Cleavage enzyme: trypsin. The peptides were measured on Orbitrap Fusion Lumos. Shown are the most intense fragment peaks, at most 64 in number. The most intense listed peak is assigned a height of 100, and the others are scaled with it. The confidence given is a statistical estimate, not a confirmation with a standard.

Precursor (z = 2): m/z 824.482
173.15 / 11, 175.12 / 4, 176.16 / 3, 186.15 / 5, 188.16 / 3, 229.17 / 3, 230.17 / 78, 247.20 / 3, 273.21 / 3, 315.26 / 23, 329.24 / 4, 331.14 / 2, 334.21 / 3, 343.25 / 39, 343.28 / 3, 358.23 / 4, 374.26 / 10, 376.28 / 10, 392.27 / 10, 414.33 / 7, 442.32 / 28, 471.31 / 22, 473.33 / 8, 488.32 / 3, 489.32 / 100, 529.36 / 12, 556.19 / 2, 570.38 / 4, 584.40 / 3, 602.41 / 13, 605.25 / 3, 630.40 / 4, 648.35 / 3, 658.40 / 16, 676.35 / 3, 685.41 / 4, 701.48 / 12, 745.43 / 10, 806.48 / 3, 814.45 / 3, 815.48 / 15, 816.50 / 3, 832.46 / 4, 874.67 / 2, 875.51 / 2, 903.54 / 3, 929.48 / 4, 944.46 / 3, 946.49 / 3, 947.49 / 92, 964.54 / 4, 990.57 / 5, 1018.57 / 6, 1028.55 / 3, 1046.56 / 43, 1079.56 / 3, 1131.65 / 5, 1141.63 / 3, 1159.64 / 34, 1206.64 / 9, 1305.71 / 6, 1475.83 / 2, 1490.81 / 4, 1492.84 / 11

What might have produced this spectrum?
(tmt)-LVSESSDVLP(ox)K(tmt) - highly likely

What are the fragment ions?
- y2, 489.32
- b7, 947.49
- tag ion, 230.17
- b8, 1046.56
- b1, 343.25
- b9, 1159.64
- b2, 442.32
- a1, 315.26
- y2-H2O, 471.31
- b4, 658.40
- precursor-H2O 2+, 815.48
- y3, 602.41
- b3, 529.36
- y4, 701.48
- y1, 376.28
- b5, 745.43
- y9, 1206.64
- a2, 414.33
- a8, 1018.57
- y10, 1305.71
- a9, 1131.65
- y7, 990.57
- a4, 630.40
- b7-H2O, 929.48
- b6, 832.46
- b6-H2O, 814.45
- y5, 816.50
- y6, 903.54
- b8-H2O, 1028.55
- y3-H2O, 584.40
- b9-H2O, 1141.63

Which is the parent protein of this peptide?
Keratin, type II cytoskeletal 8 (KRT8, A0A8C0TLW9), residues 481 to 491; it is shared, with other genes numbering 1.

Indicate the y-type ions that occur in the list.
y1, y2, y3, y4, y5, y6, y7, y9 and y10.